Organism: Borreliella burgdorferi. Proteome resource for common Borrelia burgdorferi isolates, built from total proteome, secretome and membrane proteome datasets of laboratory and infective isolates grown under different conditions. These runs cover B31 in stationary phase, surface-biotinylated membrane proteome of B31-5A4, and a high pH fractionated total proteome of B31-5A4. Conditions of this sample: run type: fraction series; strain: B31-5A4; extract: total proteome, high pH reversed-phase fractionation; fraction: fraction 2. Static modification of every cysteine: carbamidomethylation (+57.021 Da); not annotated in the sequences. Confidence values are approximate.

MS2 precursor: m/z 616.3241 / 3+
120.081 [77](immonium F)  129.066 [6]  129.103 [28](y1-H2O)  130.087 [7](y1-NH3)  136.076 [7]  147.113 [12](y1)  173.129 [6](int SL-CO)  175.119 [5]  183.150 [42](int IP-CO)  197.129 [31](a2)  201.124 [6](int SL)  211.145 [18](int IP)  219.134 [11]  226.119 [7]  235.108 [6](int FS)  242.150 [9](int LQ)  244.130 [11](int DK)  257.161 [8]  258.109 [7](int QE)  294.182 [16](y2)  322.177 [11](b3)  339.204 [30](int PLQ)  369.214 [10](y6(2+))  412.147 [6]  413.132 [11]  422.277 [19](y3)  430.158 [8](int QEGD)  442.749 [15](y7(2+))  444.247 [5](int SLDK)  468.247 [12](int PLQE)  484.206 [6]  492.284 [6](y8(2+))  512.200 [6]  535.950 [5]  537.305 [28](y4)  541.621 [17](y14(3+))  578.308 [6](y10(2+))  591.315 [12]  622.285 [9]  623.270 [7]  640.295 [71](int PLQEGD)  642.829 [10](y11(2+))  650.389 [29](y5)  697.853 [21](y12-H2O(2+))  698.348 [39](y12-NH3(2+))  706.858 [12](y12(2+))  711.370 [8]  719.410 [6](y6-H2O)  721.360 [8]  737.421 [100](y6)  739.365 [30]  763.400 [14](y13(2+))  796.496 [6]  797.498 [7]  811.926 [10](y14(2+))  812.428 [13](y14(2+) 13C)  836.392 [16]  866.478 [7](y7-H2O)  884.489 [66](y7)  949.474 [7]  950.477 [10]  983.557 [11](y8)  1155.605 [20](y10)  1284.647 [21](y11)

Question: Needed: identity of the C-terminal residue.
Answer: Lysine, i.e. K.

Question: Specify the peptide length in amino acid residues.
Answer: Peptide length = 16 residues.

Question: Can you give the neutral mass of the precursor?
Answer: 1845.950 Da, obtained as 3 × (m/z − 1.00728).

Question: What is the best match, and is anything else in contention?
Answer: [Glu->pyro-Glu]-EIPLQEGDVFSLDKFK
Confidence in the match: near certain